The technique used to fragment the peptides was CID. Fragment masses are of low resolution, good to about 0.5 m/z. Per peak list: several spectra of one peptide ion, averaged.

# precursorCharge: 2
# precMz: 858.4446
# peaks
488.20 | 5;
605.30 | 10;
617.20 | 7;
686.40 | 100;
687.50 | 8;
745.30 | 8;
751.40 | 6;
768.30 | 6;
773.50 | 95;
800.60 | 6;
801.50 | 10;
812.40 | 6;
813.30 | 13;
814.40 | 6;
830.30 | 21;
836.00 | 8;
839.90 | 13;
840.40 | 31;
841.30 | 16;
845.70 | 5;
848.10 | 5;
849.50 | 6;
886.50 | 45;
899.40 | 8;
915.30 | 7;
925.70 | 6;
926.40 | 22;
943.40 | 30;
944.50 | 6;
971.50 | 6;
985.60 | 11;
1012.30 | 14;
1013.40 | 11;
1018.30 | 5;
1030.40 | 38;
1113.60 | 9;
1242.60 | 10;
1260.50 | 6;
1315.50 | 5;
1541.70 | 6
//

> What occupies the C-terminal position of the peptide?
R (arginine).

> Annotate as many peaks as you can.
686.40: y6, 773.50: y7, 886.50: y8, 985.60: y9, 1113.60: y10, 1242.60: y11, 830.30: b7, 943.40: b8, 1030.40: b9, 1315.50: b12, 1541.70: b14, 812.40: b7-H2O, 813.30: b7-NH3, 926.40: b8-NH3, 1012.30: b9-H2O, 849.50: p-H2O++, 687.50: y6 isotope, 814.40: b7-NH3 isotope, 944.50: b8 isotope

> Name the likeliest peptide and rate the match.
MNEVEQVLSPGMLLR (confidence 99%)